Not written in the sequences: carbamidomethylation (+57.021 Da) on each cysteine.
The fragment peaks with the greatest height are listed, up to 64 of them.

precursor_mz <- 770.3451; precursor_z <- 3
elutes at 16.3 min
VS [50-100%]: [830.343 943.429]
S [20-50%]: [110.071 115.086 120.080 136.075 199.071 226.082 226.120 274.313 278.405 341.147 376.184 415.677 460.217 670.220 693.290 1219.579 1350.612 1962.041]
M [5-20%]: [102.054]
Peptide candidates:
- ENPQDFIDMYLLHMEEER - 90%
Modified residues: none
Calculated mass: 2308.0140 Da
Precursor error: -0.2 ppm
Share of listed intensity explained: 74%
Backbone bonds with an ion: 6 of 17
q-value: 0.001
Precursor neutral mass: 2308.013 Da
Assignments:
* 693.290 = y(5)
* 830.343 = y(6)
* 415.677 = y(6) 2+
* 943.429 = y(7)
* 1219.579 = y(9)
* 1350.612 = y(10)
* 341.147 = b(3)
* 226.082 = b(2)-H2O
* 102.054 = a(1)
* 226.120 = PQ internal
* 376.184 = DFI internal
* 110.071 = H immonium
* 120.080 = F immonium
* 136.075 = Y immonium

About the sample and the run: Protease: trypsin. Mass spectrometer used: Orbitrap Fusion Lumos.